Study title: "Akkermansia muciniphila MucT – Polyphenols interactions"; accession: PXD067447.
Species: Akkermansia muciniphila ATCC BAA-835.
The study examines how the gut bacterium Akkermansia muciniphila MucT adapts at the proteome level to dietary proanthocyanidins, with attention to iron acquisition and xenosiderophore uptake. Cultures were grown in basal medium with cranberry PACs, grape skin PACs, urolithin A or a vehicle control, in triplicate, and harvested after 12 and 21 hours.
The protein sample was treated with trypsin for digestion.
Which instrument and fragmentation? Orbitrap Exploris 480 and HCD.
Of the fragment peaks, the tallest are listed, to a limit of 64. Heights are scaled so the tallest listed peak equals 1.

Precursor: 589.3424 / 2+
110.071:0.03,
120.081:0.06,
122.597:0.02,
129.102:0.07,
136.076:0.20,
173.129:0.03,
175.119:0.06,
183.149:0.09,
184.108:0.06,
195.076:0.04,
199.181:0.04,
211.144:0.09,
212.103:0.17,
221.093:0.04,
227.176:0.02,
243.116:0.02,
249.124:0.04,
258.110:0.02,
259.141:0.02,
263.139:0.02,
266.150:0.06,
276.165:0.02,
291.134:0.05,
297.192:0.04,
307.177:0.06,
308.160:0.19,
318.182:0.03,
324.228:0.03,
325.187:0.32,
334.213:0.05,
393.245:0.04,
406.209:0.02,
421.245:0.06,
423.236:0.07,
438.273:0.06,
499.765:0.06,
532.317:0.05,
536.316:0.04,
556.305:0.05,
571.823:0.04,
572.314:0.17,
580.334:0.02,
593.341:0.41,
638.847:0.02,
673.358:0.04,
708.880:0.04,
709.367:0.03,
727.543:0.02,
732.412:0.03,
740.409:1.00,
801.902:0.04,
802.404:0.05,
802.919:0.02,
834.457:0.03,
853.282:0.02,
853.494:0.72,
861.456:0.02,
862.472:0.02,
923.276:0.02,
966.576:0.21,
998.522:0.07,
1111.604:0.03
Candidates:
* NPLIFGLFTR (confidence 99%)
Modifications: none | Share of listed intensity explained: 73% | Backbone bonds with an ion: 9 of 9 | Taxon: Akkermansia muciniphila | Precursor neutral mass: 1176.670 Da
Assigned peaks: F immonium = 120.081, y1 = 175.119, internal PL-CO = 183.149, a2 = 184.108, b2-NH3 = 195.076, internal LI-CO = 199.181, internal PL = 211.144, b2 = 212.103, internal LI = 227.176, internal FT = 249.124, y2-NH3 = 259.141, y2 = 276.165, a3 = 297.192, b3-H2O = 307.177, b3-NH3 = 308.160, internal IFG = 318.182, internal PLI = 324.228, b3 = 325.187, y3-NH3 = 406.209, b4-NH3 = 421.245, y3 = 423.236, b4 = 438.273, y9 2+ = 532.317, y4 = 536.316, parent-H2O 2+ = 580.334, y5 = 593.341, y6 = 740.409, y7 = 853.494, y8 = 966.576